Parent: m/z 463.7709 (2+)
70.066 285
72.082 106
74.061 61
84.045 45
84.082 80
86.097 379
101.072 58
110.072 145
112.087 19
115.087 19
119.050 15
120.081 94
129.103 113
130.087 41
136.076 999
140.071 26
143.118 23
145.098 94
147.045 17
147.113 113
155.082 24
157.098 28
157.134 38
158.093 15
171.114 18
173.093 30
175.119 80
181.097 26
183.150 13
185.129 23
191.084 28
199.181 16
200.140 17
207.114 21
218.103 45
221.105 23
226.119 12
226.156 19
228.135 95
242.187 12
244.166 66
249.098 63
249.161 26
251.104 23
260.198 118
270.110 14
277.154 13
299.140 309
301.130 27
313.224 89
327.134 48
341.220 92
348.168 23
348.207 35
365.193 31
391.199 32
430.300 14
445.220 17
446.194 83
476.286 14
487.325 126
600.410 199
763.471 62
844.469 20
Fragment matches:
- 147.113: y1 +K
- 260.198: y2 +L
- 430.300: y4 +GI
- 487.325: y5 +G
- 244.166: y5++
- 600.410: y6 +I
- 763.471: y7 +Y
- 327.134: b2 +YY
- 129.103: y1-H2O
- 130.087: y1-NH3
- 242.187: y2-H2O
- 299.140: a2
- 143.118: IG-CO internal
- 171.114: IG internal
- 228.135: IGG internal
- 249.161: YI-CO internal
- 277.154: YI internal
- 341.220: IGGI internal
- 391.199: YIGG internal
- 84.082: imm(K-NH3)
- 86.097: imm(L/I)
- 136.076: imm(Y)
Sequences that fit:
1. YYIGGILK - 99%
Mass error: -0.1 ppm
Intensity explained: 61%
Bond coverage: 6 of 7
Protein's organism: Streptomyces rimosus
Residues the ladder does not order: G5-I6

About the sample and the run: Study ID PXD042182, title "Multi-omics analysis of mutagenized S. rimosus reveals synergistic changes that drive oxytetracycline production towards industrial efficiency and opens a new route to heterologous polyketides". Species sampled: Streptomyces rimosus subsp. rimosus. Digestion was done with trypsin. Instrument of acquisition: Q Exactive HF. Peaks come from MaxQuant's processed lists, in which most multiply charged fragments are given as 1+.